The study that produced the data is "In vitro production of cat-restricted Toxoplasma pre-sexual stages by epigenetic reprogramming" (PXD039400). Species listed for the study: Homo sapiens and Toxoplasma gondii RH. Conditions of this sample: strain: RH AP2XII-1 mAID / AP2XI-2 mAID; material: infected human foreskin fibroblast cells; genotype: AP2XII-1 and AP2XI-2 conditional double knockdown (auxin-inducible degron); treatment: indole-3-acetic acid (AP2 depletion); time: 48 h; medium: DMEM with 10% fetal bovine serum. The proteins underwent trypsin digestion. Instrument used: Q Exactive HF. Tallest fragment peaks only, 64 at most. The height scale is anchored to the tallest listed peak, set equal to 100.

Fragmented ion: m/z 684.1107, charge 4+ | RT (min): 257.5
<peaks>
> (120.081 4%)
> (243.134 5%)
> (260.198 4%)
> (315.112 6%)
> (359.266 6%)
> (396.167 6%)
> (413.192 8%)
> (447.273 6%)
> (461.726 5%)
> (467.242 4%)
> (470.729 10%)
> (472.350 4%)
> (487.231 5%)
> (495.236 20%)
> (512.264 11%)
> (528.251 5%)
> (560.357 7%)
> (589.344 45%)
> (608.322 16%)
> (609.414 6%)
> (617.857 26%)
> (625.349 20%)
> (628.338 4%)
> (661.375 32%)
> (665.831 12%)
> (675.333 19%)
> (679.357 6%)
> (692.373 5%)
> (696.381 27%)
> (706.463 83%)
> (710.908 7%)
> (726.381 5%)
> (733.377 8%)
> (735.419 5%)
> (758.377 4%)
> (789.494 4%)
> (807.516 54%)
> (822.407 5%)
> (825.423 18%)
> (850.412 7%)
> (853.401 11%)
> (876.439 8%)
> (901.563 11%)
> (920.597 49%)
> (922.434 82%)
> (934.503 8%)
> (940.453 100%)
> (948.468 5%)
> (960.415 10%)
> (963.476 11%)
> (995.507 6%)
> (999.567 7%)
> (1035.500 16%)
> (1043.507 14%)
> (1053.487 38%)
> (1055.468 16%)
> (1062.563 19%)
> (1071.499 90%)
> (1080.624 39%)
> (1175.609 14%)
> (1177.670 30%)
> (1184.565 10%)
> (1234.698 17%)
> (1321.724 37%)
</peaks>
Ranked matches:
  QHFVLAEDMLEVSGPC[Carbamidomethyl]LTPHIVLK (confident)
Formula: C123H197N31O35S2
Precursor mass error: +3.9 ppm
Cleavages seen: 20 of 23
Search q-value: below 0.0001
Species: Toxoplasma gondii
Observed mass: 2732.414 Da
Matched peaks:
<peaks>
> (120.081 4%) = imm. F
> (243.134 5%) = LE internal
> (260.198 4%) = y2
> (315.112 6%) = GPC[Carbamidomethyl] internal
> (359.266 6%) = y3
> (396.167 6%) = b3-NH3
> (413.192 8%) = b3
> (447.273 6%) = PHIV internal
> (461.726 5%) = b8-H2O^2
> (467.242 4%) = none
> (470.729 10%) = b8^2
> (472.350 4%) = y4
> (487.231 5%) = none
> (495.236 20%) = b4-NH3
> (512.264 11%) = b4
> (528.251 5%) = none
> (560.357 7%) = PHIVL internal
> (589.344 45%) = y10^2
> (608.322 16%) = b5-NH3
> (609.414 6%) = y5
> (617.857 26%) = y11^2
> (625.349 20%) = b5
> (628.338 4%) = none
> (661.375 32%) = y12^2
> (665.831 12%) = none
> (675.333 19%) = none
> (679.357 6%) = b6-NH3
> (692.373 5%) = none
> (696.381 27%) = b6
> (706.463 83%) = y6
> (710.908 7%) = y13^2
> (726.381 5%) = none
> (733.377 8%) = none
> (735.419 5%) = none
> (758.377 4%) = none
> (789.494 4%) = y7-H2O
> (807.516 54%) = y7
> (822.407 5%) = none
> (825.423 18%) = b7
> (850.412 7%) = none
> (853.401 11%) = none
> (876.439 8%) = none
> (901.563 11%) = none
> (920.597 49%) = y8
> (922.434 82%) = b8-H2O
> (934.503 8%) = none
> (940.453 100%) = b8
> (948.468 5%) = none
> (960.415 10%) = none
> (963.476 11%) = none
> (995.507 6%) = none
> (999.567 7%) = none
> (1035.500 16%) = none
> (1043.507 14%) = a9
> (1053.487 38%) = b9-H2O
> (1055.468 16%) = none
> (1062.563 19%) = none
> (1071.499 90%) = b9
> (1080.624 39%) = y9
> (1175.609 14%) = none
> (1177.670 30%) = y10
> (1184.565 10%) = b10
> (1234.698 17%) = y11
> (1321.724 37%) = y12
</peaks>